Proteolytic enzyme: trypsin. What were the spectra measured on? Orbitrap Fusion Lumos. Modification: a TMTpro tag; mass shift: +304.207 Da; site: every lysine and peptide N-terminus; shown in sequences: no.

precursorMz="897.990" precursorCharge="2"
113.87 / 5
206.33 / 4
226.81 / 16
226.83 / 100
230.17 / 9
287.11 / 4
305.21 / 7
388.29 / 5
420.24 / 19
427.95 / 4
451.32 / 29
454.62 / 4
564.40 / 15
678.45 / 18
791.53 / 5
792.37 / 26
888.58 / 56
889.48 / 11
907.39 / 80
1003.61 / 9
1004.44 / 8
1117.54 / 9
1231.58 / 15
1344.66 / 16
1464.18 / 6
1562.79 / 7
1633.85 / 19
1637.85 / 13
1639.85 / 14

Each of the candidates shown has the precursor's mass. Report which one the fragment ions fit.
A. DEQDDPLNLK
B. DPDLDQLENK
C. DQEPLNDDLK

A, peptide DEQDDPLNLK. b and y ions matched in the spectrum: 13 for A, 3 for B and 5 for C.

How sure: 99%
Labelled peaks: 451.32 = y1; 564.40 = y2; 678.45 = y3; 791.53 = y4; 888.58 = y5; 1003.61 = y6; 420.24 = b1; 792.37 = b4; 907.39 = b5; 1004.44 = b6; 1117.54 = b7; 1231.58 = b8; 1344.66 = b9; 889.48 = prec-NH3++; 305.21 = tag ion